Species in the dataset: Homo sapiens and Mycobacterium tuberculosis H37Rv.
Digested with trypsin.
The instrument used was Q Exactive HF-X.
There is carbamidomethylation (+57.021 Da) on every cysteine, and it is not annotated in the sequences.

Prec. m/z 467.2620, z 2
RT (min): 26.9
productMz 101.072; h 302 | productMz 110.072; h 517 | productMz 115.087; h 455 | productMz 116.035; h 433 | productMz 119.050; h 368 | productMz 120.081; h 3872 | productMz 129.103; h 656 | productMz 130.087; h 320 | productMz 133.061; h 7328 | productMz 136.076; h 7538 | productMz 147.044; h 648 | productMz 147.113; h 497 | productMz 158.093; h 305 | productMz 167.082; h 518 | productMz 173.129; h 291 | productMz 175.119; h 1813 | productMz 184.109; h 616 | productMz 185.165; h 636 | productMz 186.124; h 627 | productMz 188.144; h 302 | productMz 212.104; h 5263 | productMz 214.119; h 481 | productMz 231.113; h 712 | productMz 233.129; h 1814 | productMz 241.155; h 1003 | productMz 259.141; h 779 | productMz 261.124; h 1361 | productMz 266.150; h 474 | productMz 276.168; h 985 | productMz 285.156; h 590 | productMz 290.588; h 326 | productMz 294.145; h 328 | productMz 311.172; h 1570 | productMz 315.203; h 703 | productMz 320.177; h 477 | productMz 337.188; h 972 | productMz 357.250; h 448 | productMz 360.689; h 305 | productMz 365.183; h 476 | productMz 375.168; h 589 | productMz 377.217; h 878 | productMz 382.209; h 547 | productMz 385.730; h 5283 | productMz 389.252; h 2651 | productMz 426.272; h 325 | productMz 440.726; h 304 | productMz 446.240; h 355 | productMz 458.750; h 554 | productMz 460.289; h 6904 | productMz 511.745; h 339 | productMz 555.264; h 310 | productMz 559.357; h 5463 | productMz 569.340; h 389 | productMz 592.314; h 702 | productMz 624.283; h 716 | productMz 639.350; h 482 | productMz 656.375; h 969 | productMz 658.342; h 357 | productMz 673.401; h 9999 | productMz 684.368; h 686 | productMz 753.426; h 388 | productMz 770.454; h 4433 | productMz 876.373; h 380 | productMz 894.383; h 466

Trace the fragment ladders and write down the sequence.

With m/z 467.2620 and charge 2+, the precursor has a neutral mass of 932.509 Da.

The y ions, taken from the C-terminus, build up from water plus a proton (19.018):
y1 175.119: +156.101 = R
y2 276.168: +101.049 = T
y3 389.252: +113.084 = L/I
y4 460.289: +71.037 = A
y5 559.357: +99.068 = V
y6 673.401: +114.044 = N
y7 770.454: +97.053 = P
MH+ exceeds the last y ion by 163.06, corresponding to Y

From the N-terminus, the b series, with one proton (1.007) as its origin:
b2 261.124: +260.117 = possibly L/I + M(+15.99), or P + Y
b3 375.168: +114.044 = N

The matching peptide is YPNVAITR; 932.508 Da is its calculated mass. The ladders do not distinguish L from I.

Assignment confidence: confident
Matched peaks: y6 673.401; immonium Y 136.076; y4 460.289; y5 559.357; y7^2 385.730; internal PN 212.104; y7 770.454; y3 389.252; a2 233.129; y1 175.119; internal PNV 311.172; b2 261.124; y2 276.168; y6-NH3 656.375; y7-NH3^2 377.217; y2-NH3 259.141; internal NV-CO 186.124; internal PN-CO 184.109; internal NVA 285.156; b3 375.168; parent-NH3^2 458.750; internal PNVA 382.209; internal NV 214.119; y7-NH3 753.426; y1-NH3 158.093